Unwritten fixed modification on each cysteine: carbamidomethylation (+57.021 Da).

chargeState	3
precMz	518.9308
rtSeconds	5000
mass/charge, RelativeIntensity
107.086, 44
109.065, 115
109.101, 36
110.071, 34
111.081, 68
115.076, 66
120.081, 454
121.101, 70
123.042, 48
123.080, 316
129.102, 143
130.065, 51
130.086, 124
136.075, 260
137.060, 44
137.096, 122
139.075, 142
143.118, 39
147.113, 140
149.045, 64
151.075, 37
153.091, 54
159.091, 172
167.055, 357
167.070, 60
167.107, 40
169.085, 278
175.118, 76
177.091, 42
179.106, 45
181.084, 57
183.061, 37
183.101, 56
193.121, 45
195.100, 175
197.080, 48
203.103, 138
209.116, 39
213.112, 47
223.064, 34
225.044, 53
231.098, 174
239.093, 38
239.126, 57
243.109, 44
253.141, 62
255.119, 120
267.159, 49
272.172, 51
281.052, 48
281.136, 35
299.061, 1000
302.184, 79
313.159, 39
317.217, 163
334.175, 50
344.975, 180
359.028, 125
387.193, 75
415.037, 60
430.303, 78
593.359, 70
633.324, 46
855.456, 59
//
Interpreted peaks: 147.113 [y1], 317.217 [y3], 430.303 [y4], 593.359 [y5], 855.456 [y7], 231.098 [b2], 129.102 [y1-H2O], 130.086 [y1-NH3], 203.103 [a2], 243.109 [int AGN], 334.175 [int YLG], 120.081 [imm F], 136.075 [imm Y]
ID: TEAGNLNFDYLGLK (confidence 0.90)
PTMs: none
Monoisotopic mass: 1553.7726 Da
Explained intensity: 27%
Cleavages seen: 6 of 13
Protein: Chlorophyll a-b binding protein, chloroplastic (PTTT1_LOCUS40179, A0A8J9X6J9)
Position in protein: 62-75
Protein's organism: Phaeodactylum tricornutum
Measured neutral mass: 1553.771 Da

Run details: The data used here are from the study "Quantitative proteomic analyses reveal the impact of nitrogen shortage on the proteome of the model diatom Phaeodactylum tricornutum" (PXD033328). The sample was sourced from Phaeodactylum tricornutum. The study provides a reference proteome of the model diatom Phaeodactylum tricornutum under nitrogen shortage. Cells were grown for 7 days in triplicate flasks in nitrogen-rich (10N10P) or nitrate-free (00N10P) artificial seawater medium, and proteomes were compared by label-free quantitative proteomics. Conditions of this sample: strain: Pt1 CCMP2561; material: cells; time: 7 days. Proteins were subjected to digestion with trypsin. Peptides were fragmented with HCD and the spectra were recorded on Q Exactive HF.